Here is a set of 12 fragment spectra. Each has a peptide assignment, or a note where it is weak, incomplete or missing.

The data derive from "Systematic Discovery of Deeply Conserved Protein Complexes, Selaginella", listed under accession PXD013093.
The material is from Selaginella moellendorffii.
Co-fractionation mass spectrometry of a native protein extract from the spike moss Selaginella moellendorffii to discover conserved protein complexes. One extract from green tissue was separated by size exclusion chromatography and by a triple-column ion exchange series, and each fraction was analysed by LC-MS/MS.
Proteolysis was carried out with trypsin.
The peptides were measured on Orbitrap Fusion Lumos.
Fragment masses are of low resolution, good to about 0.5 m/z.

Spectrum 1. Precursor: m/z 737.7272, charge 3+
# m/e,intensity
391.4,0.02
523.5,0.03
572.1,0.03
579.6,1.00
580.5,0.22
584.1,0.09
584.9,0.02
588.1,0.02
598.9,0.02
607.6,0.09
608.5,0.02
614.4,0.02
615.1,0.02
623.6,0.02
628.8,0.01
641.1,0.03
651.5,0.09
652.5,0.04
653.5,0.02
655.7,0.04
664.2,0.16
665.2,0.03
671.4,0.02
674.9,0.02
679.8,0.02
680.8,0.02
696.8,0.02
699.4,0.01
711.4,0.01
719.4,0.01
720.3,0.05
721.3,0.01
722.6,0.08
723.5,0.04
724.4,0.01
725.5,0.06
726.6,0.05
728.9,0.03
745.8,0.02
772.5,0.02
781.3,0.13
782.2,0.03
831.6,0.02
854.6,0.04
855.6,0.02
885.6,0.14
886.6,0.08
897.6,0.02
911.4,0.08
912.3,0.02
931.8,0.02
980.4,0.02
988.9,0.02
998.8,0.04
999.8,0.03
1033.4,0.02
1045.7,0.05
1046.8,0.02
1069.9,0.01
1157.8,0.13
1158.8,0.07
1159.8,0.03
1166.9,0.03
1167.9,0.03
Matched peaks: b10^2 (523.5), b11^2 (572.1), y10^2 (584.1), b12^2 (607.6), y11^2 (641.1), y5 (651.5), y5 iso1 (652.5), b13^2 (664.2), y6 (722.6), y6 iso1 (723.5), b14^2 (745.8), b15^2 (781.3), y7 (885.6), y7 iso1 (886.6), b17^2 (911.4), b9 (931.8), y8 (998.8), y8 iso1 (999.8), b19^2 (1033.4), b10 (1045.7), b10 iso1 (1046.8), y10 (1166.9), y10 iso1 (1167.9)
What it could be:
1. VHPVIQEGANPALYAPYPFK [fairly confident, 90%]
Share of listed intensity explained: 38%; Order not fixed by the main ion series: V1-A9, P16-Y17, P18-F19

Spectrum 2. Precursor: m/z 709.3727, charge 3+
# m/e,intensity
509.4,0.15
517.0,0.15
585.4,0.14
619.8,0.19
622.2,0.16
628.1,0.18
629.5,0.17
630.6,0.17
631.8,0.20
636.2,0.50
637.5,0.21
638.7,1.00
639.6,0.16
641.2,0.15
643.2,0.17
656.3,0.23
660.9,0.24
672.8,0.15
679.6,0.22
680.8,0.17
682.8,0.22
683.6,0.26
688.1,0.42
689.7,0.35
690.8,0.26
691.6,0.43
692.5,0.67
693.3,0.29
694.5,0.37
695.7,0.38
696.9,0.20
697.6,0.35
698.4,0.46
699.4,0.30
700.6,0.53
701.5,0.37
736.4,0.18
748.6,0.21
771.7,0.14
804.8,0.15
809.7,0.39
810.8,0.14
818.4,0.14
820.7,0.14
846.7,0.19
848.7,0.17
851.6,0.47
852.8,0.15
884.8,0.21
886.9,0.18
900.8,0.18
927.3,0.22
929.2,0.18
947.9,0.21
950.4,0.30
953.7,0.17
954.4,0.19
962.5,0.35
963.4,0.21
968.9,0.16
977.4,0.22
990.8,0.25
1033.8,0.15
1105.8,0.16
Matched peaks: y5 (509.4), y11^2 (638.7), y6 (656.3), b13^2 (679.6), b15^2 (809.7), b9 (851.6), b9 iso1 (852.8), y18^2 (950.4), b18^2 (962.5)
What it could be:
1. KVPAGLGDLPFFDLM[+15.9949]SFAGK [confident, 99%]
Share of listed intensity explained: 20%; Order not fixed by the main ion series: K1-V2, P3-L9, P10-D13, S16-A18, G19-K20

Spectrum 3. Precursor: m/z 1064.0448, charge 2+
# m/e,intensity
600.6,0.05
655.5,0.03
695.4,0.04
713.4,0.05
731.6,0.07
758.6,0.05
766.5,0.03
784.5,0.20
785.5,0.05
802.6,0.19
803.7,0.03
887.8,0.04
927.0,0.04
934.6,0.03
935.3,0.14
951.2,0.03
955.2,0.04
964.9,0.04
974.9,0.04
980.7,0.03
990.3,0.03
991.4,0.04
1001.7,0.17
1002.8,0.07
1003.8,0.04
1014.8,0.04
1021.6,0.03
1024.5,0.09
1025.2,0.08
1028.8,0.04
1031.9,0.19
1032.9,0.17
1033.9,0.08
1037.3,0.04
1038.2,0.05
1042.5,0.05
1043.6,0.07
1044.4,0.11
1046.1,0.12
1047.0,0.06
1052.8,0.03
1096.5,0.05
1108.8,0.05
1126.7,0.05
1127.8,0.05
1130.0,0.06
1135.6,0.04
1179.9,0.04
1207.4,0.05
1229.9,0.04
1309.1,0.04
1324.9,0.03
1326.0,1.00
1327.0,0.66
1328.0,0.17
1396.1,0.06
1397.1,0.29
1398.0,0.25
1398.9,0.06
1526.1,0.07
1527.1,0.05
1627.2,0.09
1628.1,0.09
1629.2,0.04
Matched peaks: y5 (600.6), b6 (731.6), y7 (758.6), b7-H2O (784.5), b7-H2O iso1 (785.5), b7 (802.6), b7 iso1 (803.7), y8 (887.8), y17^2 (935.3), y9 (1001.7), y9 iso1 (1002.8), b10-H2O (1108.8), b10 (1126.7), y12-NH3 (1309.1), y12 (1326.0), y12 iso1 (1327.0), y13 (1397.1), y13 iso1 (1398.0), y14 (1526.1), y14 iso1 (1527.1), y15 (1627.2), y15 iso1 (1628.1)
What it could be:
1. EELETEAPNINESAVQLIK [confident, 99%]
Share of listed intensity explained: 60%; Order not fixed by the main ion series: L3-E4, P8-I10, S13-A14, V15-K19

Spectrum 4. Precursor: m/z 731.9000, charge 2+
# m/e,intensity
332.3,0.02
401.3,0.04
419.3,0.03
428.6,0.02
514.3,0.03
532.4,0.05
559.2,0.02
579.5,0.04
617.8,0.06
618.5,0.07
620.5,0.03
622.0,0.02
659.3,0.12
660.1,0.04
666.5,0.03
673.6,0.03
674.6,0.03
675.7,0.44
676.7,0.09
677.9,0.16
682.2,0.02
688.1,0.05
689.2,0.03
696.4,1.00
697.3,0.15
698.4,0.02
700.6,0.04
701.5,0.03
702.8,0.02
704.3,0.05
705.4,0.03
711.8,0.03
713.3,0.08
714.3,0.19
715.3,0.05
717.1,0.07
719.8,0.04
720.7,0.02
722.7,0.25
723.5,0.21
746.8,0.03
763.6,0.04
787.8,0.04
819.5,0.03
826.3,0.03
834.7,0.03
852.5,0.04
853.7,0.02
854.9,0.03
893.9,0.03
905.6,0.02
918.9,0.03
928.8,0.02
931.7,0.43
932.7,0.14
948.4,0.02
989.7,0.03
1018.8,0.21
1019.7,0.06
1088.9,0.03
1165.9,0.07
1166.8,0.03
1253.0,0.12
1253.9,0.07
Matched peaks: b5 (532.4), y13^2 (675.7), b7 (700.6), y7 (763.6), b8 (787.8), y8 (834.7), y9 (931.7), y9 iso1 (932.7), y10 (1018.8), y10 iso1 (1019.7), b11 (1088.9), y11 (1165.9), y11 iso1 (1166.8), y12 (1253.0), y12 iso1 (1253.9)
What it could be:
1. IPSFSPASTLSLSR [confident, 99%]
Share of listed intensity explained: 34%; Order not fixed by the main ion series: T9-S11, L12-R14

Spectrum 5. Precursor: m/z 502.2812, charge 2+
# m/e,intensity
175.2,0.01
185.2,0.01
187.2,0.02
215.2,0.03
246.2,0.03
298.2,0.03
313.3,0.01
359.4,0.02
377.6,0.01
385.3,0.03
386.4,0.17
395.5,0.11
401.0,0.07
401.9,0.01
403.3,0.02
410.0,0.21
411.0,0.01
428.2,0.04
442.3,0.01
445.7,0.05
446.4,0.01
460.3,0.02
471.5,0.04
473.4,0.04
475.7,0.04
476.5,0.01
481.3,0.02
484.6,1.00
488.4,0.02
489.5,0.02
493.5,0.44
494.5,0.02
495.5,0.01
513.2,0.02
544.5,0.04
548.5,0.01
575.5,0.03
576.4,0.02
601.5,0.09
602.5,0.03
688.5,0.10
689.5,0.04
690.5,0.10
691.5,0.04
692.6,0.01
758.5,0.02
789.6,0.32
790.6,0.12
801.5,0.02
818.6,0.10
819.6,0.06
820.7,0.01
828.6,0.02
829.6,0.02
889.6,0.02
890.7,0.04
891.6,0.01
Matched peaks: b2 (215.2), y2 (246.2), b3-H2O (298.2), y3 (359.4), b4-H2O (385.3), y8-H2O^2 or b4-NH3 (386.4), y8^2 (395.5), y4 (473.4), prec-H2O^2 (493.5), y5 (544.5), y6 (601.5), y6 iso1 (602.5), y7 (688.5), y7 iso1 (689.5), b8 (758.5), y8 (789.6), y8 iso1 (790.6), y9 (890.7), y9 iso1 (891.6)
What it could be:
1. LTTSGANLAR [confident, 99%]
Share of listed intensity explained: 44%; Order not fixed by the main ion series: A9-R10

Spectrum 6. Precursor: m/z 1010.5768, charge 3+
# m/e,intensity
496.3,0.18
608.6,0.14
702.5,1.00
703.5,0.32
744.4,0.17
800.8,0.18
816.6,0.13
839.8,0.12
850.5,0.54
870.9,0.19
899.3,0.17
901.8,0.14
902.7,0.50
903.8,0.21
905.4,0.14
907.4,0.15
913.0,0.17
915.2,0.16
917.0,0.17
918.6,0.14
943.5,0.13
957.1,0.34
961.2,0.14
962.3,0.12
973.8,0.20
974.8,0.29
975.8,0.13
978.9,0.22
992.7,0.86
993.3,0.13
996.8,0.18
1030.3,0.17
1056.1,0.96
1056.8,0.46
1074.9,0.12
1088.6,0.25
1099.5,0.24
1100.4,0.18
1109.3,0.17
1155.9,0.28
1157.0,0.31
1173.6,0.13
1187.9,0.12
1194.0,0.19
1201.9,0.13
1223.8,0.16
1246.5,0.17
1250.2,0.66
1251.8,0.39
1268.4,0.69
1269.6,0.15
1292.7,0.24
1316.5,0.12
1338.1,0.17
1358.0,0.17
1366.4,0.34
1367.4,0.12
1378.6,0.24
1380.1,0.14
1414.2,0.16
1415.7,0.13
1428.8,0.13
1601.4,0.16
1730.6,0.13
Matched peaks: b5 (496.3), y7 (702.5), y7 iso1 (703.5), b15^2 (744.4), b16^2 (800.8), y9 (902.7), y9 iso1 (903.8), y10 (973.8), b20^2 (978.9), b22-H2O^2 (1056.1), y11 (1074.9), b23-H2O^2 (1099.5), b24-H2O^2 (1155.9), y12 (1187.9), b26^2 (1250.2), b28^2 (1378.6)
What it could be:
1. SVIPVPSPTPEVVAILVSGLTASLGLQEAGK [tentative, 60%]

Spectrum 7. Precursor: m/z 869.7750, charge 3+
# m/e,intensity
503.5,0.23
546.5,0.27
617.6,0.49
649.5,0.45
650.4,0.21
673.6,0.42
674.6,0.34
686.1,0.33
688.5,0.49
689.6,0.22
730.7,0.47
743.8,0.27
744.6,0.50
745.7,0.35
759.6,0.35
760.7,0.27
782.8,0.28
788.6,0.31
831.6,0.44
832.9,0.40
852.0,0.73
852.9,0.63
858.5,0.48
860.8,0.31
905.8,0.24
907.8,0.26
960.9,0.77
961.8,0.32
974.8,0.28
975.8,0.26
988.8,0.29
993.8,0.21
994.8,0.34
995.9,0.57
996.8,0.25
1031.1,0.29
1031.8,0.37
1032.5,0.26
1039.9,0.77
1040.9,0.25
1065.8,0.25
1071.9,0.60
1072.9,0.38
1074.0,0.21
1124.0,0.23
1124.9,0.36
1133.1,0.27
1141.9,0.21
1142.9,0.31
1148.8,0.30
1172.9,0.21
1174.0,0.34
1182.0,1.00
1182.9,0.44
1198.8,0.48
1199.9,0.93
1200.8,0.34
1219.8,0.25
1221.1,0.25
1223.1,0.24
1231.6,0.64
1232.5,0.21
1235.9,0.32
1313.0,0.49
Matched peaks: y4 (546.5), y5 (617.6), y6 (688.5), y6 iso1 (689.6), b14^2 (730.7), y7 (759.6), b19^2 (960.9), y9 (974.8), b9 or y19^2 (988.8), b21^2 (1031.8), y20^2 (1039.9), y11 (1148.8), b23-H2O^2 (1172.9), b23^2 or y23^2 (1182.0), y12 (1219.8), b24^2 (1231.6)
What it could be:
1. MLVSVTNNEISSIASSSQAAANWVK [fairly confident, 90%]
Share of listed intensity explained: 30%; Order not fixed by the main ion series: M1-V5, T6-I13, S17-Q18, N22-V24

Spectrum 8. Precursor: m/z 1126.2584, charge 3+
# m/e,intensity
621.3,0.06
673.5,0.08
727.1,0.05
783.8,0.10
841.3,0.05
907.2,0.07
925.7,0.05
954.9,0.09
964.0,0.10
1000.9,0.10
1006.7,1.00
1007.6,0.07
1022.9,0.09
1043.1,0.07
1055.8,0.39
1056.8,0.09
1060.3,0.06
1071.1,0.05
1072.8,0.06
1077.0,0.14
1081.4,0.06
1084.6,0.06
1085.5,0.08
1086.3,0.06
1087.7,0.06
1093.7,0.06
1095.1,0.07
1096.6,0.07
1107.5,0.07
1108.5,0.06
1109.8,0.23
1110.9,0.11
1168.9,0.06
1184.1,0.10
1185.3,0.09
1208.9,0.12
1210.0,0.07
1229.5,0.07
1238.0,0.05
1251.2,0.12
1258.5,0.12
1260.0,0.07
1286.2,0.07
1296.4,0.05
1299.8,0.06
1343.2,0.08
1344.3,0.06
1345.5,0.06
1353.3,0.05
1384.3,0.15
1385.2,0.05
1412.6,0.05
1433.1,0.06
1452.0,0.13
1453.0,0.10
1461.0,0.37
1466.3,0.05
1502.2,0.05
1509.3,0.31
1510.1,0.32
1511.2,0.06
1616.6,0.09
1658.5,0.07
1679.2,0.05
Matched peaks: y6 (673.5), b18^2 (907.2), b19-H2O^2 (954.9), y9 (1022.9), b21^2 (1085.5), y10 (1109.8), y10 iso1 (1110.9), y11 (1208.9), y11 iso1 (1210.0), b24^2 (1260.0), y13 (1452.0), y13 iso1 (1453.0), y29^2 (1509.3)
What it could be:
1. VNFPPGPPGFPEGHGIVLLDQVSYSVLLDNAK [fairly confident, 90%]
Share of listed intensity explained: 22%; Order not fixed by the main ion series: V1-F3, P4-L18, D20-Q21, S25-V26, L27-K32

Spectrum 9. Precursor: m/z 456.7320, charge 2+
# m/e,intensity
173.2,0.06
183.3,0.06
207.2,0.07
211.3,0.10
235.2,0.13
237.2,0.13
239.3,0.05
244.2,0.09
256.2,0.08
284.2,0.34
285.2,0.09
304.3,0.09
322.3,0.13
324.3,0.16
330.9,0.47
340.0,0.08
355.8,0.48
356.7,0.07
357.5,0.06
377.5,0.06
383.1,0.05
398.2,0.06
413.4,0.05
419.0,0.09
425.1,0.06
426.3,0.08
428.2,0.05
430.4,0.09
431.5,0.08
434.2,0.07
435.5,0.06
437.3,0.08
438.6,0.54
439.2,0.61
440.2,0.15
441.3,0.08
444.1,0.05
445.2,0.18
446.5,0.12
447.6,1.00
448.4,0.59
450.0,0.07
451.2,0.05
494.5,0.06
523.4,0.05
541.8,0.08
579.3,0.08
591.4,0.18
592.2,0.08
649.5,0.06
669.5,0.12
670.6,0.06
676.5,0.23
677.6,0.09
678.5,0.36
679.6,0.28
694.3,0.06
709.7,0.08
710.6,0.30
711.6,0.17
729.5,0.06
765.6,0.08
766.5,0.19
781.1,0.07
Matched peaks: a2 (207.2), b2 (235.2), y2 (244.2), b3-H2O (304.3), b3 (322.3), y6^2 (340.0), prec-H2O^2 (447.6), y4 (494.5), y5 (591.4), y5 iso1 (592.2), b6 (669.5), b6 iso1 (670.6), y6 (678.5), y7 (765.6), b7 (766.5)
What it could be:
1. FSSPHLPQ [confident, 99%]
Share of listed intensity explained: 28%; Order not fixed by the main ion series: H5-L6

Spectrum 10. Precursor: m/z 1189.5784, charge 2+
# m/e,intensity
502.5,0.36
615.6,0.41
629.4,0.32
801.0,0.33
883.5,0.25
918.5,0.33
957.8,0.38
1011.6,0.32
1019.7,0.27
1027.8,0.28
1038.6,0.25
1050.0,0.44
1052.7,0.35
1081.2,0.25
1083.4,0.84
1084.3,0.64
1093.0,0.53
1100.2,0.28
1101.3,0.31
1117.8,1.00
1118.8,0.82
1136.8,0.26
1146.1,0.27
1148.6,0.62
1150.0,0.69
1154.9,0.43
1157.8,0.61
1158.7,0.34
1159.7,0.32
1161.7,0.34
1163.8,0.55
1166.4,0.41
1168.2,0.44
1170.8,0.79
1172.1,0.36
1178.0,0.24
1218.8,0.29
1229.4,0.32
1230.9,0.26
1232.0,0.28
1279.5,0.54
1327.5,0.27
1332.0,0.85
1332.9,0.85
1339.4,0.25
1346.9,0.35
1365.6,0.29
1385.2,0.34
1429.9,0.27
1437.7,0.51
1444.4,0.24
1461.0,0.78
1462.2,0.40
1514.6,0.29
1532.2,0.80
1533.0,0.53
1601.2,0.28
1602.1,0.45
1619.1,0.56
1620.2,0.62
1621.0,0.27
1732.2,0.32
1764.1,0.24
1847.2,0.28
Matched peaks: y4 (502.5), y5 (615.6), b9 (918.5), y8 (957.8), a10 (1019.7), y9 (1117.8), y9 iso1 (1118.8), b11 (1148.6), y10 (1230.9), y11 (1332.0), y11 iso1 (1332.9), y12 (1461.0), y12 iso1 (1462.2), y13 (1532.2), y13 iso1 (1533.0), y14-H2O (1601.2), y14 (1619.1), y14 iso1 (1620.2), y15 (1732.2), b16 (1764.1), y16 (1847.2)
What it could be:
1. TSDDLDLSAETLC[+57.0215]QDVLDVIR [confident, 99%]
Share of listed intensity explained: 40%; Order not fixed by the main ion series: T1-L5, Q14-V16, D18-R21

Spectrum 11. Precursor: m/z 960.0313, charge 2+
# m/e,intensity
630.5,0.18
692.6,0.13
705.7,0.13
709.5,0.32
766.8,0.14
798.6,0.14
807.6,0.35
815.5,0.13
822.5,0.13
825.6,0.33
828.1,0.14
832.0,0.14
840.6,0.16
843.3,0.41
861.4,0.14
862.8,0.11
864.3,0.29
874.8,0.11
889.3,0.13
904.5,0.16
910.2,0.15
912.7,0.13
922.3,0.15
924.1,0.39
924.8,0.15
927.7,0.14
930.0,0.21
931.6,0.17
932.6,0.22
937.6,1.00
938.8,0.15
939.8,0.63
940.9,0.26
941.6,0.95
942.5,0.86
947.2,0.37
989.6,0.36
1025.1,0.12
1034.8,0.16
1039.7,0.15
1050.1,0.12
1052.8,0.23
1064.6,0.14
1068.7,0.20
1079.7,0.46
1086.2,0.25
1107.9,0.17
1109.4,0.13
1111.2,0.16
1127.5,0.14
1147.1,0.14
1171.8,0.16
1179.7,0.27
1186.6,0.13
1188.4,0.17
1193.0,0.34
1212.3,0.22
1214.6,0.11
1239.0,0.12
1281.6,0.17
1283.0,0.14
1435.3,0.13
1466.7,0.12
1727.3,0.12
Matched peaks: b7-H2O (709.5), b8-H2O (822.5), b8 (840.6), b9 (941.6), b10-H2O (1052.8), y9 (1079.7), y10 (1193.0), b12 (1283.0)
What it could be:
1. EGLSVQIITEIVTM[+15.9949]ITR [fairly confident, 90%]
Share of listed intensity explained: 18%; Order not fixed by the main ion series: E1-I7, E10-V12, T13-R17

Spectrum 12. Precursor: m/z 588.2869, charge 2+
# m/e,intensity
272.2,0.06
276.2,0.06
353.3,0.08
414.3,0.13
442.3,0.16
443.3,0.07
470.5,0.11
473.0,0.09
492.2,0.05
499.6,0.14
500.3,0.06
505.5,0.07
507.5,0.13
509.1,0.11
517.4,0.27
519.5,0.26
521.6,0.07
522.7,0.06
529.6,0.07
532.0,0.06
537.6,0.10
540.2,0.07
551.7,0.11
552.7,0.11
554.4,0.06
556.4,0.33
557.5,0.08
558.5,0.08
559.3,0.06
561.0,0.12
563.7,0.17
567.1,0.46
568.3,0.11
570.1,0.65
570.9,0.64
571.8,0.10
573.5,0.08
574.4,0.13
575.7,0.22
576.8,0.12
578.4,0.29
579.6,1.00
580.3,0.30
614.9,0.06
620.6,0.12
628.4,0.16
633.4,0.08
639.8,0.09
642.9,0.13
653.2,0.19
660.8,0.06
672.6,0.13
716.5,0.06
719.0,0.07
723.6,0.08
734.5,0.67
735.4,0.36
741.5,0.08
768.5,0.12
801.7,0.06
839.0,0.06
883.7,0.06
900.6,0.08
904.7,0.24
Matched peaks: b3 (272.2), y2 (276.2), b5 (442.3), y9^2 (517.4), y4 (519.5), b6 (556.4), b6 iso1 (557.5), prec-H2O^2 (579.6), y5 (620.6), y6-H2O (716.5), y6 (734.5), y6 iso1 (735.4), b8-NH3 (768.5), b9-NH3 (883.7), b9 (900.6), y8 (904.7)
What it could be:
1. AAEGINTQDTR [confident, 99%]
Share of listed intensity explained: 38%; Order not fixed by the main ion series: G4-I5, Q8-D9, T10-R11